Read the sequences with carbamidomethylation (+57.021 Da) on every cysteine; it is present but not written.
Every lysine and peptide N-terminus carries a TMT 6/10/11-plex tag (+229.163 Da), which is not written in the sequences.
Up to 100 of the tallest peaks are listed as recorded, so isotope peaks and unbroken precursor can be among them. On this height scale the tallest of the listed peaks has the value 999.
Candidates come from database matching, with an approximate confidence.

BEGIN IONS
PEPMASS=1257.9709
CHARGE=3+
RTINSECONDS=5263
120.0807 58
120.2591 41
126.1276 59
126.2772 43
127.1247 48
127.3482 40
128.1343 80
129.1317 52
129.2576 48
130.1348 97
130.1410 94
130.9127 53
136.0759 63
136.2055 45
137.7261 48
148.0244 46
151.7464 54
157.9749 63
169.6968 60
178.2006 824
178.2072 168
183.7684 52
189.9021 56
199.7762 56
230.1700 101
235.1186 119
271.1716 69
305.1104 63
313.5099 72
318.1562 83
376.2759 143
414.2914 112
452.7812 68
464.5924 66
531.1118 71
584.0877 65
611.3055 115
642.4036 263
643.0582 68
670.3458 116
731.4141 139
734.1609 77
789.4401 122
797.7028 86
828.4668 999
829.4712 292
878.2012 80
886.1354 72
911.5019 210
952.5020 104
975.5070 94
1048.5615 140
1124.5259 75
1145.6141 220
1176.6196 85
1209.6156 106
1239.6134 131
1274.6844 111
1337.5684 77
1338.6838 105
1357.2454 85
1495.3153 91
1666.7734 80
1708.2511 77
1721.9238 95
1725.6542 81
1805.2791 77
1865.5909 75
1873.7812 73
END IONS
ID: AIIDM(ox)YTEGVADLEIMILYYPHM(ox)PPEEK, probability 90%
PTMs: oxidation on M5 and oxidation on M23
Monoisotopic mass: 3770.8903 Da
Precursor error: +0.2 ppm
Intensity explained: 49%
Cleavages seen: 11 of 27
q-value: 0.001
Protein: Glutathione S-transferase A3 (Gsta3, P30115)
Species: Mus musculus
Precursor neutral mass: 3770.891 Da
Residues the ladder does not order: A1-I2, I3-D4, T7-G9, A11-Y20, P21-H22, P25-E27
Matched peaks: 126.1276 reporter | 127.1247 reporter | 128.1343 reporter | 129.1317 reporter | 130.1348 reporter | 130.1410 reporter | 136.0759 immonium Y | 230.1700 cleaved tag | 376.2759 y1 | 414.2914 b2 | 642.4036 b4 | 731.4141 y4 | 789.4401 b5 | 828.4668 y5 | 829.4712 y5 isotope | 911.5019 y6-CH4SO | 952.5020 b6 | 975.5070 y6 | 1048.5615 y7-CH4SO | 1145.6141 y8-CH4SO | 1209.6156 y8 | 1239.6134 b9 | 1274.6844 b10-CH4SO | 1338.6838 b10

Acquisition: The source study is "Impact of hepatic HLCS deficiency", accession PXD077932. Species sampled: Mus musculus. Recorded for this sample: run type: fraction series; material: liver; genotype: Hlcs floxed; time: 24 h fasted; tmt mix: eGFP-injected control and iCre-injected Hlcs liver knockout; fraction: 6. Cleaved with trypsin. Precursors were fragmented using HCD; instrument: Orbitrap Fusion Lumos.